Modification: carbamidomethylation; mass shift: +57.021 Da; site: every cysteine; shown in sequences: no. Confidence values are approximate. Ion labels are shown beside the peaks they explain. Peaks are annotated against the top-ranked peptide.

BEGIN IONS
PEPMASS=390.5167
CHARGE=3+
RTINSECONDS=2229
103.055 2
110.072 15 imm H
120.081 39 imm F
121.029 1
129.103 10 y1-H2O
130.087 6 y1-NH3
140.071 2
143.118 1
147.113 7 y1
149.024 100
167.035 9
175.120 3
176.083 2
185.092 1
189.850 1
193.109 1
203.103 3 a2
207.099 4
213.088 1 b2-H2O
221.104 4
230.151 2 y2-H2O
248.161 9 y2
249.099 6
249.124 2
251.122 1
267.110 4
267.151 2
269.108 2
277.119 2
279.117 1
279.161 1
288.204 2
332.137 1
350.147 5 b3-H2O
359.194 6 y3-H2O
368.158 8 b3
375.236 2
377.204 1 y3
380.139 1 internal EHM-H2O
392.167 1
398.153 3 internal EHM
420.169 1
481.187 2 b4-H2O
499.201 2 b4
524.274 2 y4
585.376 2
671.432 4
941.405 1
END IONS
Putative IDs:
  TEHMFFETK [secure]
Calculated monoisotopic mass: 1168.5223 Da
Matched intensity: 42%
Cleavages seen: 6 of 8
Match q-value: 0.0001
Protein: Pyruvate, phosphate dikinase (HMPREF9195_01616, A0AA87NSD1)
Location: 551-559
Order taken from the database: T1-H3

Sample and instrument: Sample details: organism: Treponema sp. T19; material: cell pellet. Digestion protease: trypsin. Tandem mass spectra were obtained on Q Exactive.